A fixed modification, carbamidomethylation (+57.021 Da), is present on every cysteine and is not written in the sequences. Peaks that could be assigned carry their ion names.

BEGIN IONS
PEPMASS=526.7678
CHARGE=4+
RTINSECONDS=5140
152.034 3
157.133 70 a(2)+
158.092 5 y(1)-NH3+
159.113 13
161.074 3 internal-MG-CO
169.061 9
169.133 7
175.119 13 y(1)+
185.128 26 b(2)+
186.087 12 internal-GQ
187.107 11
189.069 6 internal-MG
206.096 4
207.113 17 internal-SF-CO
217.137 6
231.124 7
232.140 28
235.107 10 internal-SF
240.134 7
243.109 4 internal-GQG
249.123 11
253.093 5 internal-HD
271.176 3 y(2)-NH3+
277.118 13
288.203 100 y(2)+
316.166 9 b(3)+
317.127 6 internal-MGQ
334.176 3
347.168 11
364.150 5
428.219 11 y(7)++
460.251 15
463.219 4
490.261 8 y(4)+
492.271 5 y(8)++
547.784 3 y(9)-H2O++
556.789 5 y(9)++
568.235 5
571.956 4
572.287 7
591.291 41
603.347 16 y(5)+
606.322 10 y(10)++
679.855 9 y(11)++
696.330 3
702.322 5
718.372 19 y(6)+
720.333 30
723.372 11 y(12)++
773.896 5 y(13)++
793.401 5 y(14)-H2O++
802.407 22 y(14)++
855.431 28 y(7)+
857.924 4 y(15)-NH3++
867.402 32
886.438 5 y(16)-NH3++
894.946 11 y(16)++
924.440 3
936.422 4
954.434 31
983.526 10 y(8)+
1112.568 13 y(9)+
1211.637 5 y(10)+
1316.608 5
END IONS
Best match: ALMGQGTSFVEKHDLSDLR - 0.99
Formula: C90H146N26O30S | Matched intensity: 60% | Backbone bonds with an ion: 15 of 18 | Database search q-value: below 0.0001 | Order not shown by the fragments: A1-L2, G4-Q5, S16-D17
Apparently also in the isolation window: VSFEMLDGR, 2+, precursor 527.26. Ions: b(2)+ 187.107, y(2)+ 232.140, b(3)+ 334.176, y(3)+ 347.168, y(4)+ 460.251, b(4)+ 463.219, y(5)+ 591.291, y(6)+ 720.333, y(7)+ 867.402, y(8)+ 954.434

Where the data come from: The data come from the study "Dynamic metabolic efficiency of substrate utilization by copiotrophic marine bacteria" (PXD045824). The study covers Alteromonas macleodii and Ruegeria pomeroyi DSS-3. The peptides come from proteins digested with trypsin. MS/MS acquired on Orbitrap Fusion.